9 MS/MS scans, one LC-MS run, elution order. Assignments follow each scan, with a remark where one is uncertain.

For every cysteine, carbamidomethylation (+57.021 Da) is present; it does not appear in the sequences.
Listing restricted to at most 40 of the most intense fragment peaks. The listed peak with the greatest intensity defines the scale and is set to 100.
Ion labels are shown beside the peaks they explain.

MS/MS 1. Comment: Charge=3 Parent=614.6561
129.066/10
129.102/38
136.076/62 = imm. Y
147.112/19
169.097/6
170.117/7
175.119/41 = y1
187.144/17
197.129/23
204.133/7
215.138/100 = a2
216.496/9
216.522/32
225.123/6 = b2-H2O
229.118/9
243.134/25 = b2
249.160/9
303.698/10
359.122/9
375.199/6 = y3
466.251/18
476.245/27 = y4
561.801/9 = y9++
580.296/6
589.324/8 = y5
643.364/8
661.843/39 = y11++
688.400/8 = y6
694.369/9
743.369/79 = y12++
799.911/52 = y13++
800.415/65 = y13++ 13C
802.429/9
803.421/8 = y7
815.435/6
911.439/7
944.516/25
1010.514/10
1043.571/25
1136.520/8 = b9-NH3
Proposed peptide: EIIYAERYDVITAER as its M+1 isotope
Match probability: 99%
Theoretical neutral mass: 1839.9367 Da; Share of listed intensity explained: 62%; Protein's organism: Streptococcus mutans

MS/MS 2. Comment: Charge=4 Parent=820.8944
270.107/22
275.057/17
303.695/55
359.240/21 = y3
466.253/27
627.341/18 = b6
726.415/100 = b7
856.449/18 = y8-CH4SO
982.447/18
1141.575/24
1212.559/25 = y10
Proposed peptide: VGVKQDVPNFGYYNAETGKYEGM(+15.99)EIDIAR as its M+1 isotope
Match probability: 40%
Alternatives: VGVKQDVPNFGYYN(+0.98)AETGKYEGM(+15.99)EIDIAR (confidence 10%); VGVKQDVPN(+0.98)FGYYNAETGKYEGM(+15.99)EIDIAR (confidence 10%)

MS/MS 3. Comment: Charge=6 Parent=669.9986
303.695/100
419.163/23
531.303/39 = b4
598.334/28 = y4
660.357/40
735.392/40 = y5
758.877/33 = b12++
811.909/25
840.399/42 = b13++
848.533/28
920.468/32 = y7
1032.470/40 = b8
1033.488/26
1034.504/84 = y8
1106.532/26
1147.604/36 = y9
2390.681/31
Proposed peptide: NRFIENEEGKWLYLGEDGAAVTGSQTINGQHLYFR as its M+2 isotope
Match probability: 60%
Alternatives: NRFIENEEGKWLYLGEDGAAVTGSQ(+0.98)TINGQHLYFR as its M+1 isotope (confidence 15%); NRFIENEEGKWLYLGEDGAAVTGSQTIN(+0.98)GQHLYFR as its M+1 isotope (confidence 10%)
Protein's organism: Streptococcus mutans

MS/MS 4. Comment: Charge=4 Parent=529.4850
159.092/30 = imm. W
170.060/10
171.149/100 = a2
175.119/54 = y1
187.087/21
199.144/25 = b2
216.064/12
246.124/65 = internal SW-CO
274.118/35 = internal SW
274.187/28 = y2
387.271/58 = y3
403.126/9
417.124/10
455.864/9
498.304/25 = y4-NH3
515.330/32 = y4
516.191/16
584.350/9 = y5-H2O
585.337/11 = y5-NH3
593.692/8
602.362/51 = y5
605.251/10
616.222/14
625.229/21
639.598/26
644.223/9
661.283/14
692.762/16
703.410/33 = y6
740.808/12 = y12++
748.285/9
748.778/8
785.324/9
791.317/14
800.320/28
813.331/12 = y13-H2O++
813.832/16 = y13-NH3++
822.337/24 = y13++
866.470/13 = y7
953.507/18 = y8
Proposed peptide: VVSWYDNEMSYTSQLVR with a calcium ion in place of two protons (+37.947 Da) (unlocalised)
Match probability: 90%
Protein's organism: Streptococcus mutans

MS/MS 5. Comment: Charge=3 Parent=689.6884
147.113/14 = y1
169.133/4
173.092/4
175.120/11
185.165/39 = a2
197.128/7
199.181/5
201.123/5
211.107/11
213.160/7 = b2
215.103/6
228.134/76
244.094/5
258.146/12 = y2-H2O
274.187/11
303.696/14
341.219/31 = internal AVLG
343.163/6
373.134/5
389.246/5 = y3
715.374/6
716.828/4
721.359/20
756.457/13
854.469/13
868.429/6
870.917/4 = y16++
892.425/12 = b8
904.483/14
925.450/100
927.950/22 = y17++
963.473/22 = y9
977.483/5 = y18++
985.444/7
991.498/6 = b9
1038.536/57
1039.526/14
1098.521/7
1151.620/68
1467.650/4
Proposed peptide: IVNEELTAVLGSETAEIEK plus a sodium ion in place of a proton (+21.982 Da), site not determined
Match probability: 40%

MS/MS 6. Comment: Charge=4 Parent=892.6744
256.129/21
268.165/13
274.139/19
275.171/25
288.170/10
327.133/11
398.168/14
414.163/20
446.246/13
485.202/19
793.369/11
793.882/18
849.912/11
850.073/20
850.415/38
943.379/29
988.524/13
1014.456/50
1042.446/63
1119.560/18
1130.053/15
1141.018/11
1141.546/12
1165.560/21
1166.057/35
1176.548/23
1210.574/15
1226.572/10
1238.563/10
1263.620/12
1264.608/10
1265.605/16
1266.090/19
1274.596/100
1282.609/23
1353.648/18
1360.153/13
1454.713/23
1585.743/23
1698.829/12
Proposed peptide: no reliable match

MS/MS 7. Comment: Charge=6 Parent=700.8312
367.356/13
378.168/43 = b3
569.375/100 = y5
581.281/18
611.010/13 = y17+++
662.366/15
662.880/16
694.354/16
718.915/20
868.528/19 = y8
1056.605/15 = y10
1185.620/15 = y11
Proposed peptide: TEFLYMDSQDFPTEDEQYEAYKAVLEGMNGKPVVVR as its M+1 isotope
Match probability: 45%
Alternatives: TEFLYMDSQ(+0.98)DFPTEDEQYEAYKAVLEGMNGKPVVVR (confidence 5%); TEFLYMDSQDFPTEDEQ(+0.98)YEAYKAVLEGMNGKPVVVR (confidence 5%)

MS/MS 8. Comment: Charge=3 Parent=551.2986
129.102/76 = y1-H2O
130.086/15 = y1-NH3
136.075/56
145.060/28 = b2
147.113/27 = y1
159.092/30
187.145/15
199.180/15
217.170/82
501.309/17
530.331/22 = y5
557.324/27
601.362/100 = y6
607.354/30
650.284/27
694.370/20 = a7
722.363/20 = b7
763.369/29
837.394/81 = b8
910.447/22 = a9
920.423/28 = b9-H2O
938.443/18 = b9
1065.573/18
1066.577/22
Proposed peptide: SGSEILLDTLANLGVK with a sodium ion in place of a proton (+21.982 Da) (unlocalised)
Match probability: 40%

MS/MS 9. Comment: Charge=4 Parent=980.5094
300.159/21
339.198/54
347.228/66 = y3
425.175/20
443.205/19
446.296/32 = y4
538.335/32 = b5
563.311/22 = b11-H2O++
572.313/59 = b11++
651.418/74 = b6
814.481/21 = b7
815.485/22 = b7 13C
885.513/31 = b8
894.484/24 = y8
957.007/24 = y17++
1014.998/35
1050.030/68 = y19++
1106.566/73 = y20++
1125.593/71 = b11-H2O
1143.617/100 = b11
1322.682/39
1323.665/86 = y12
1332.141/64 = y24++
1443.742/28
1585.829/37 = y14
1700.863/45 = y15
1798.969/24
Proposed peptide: KAPQILYAGNSISSNYLADLVDYVADKDFSVN(+0.98)VISK
Match probability: 85%
Theoretical neutral mass: 3917.9939 Da; Mass error: +3.7 ppm; Share of listed intensity explained: 80%; Protein's organism: Streptococcus mutans

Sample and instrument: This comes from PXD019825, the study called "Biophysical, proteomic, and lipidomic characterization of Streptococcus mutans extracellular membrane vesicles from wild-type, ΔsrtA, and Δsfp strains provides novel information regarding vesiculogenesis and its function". organism=Streptococcus mutans serotype C. Sample details: material: cytoplasmic membrane; medium: Terleckyj defined medium; genotype: sfp deletion. The peptides come from proteins digested with trypsin. The data come from Q Exactive HF.